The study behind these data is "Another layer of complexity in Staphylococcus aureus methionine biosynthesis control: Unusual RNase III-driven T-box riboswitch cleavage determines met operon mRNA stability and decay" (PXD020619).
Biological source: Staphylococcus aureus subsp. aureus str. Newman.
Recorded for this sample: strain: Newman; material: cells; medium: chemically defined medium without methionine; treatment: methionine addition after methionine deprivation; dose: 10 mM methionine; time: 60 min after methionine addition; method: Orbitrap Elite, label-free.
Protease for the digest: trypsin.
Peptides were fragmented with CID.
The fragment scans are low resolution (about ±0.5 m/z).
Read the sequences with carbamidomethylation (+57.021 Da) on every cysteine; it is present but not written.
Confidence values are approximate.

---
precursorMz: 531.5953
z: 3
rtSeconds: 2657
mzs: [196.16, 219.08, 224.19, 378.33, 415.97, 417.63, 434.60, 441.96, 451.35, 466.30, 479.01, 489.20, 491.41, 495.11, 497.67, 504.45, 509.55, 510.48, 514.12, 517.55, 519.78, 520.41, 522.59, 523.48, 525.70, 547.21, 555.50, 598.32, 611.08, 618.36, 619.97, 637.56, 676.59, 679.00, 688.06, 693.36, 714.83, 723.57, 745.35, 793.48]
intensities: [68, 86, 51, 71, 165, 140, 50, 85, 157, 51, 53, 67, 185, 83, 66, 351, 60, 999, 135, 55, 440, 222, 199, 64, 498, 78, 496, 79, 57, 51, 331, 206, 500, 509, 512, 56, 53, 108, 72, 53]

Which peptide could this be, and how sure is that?
* M(ox)ATYEILHSDTPAK - 90%

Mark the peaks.
y4: 415.97
y6: 618.36
y7++: 378.33
y9++: 491.41
y10++: 555.50
y11++: 637.56
y12++: 688.06
y13++: 723.57
b2: 219.08
y5-NH3: 514.12
p-H2O+++: 525.70

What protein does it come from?
Transcription antitermination protein NusB (nusB, A6QH69), residues 85 to 98.

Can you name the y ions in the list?
y4, y6, y7, y9, y10, y11, y12 and y13.

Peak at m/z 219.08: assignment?
mz=219.08; ion=b2; description=the first 2 residues (MA), charge 1+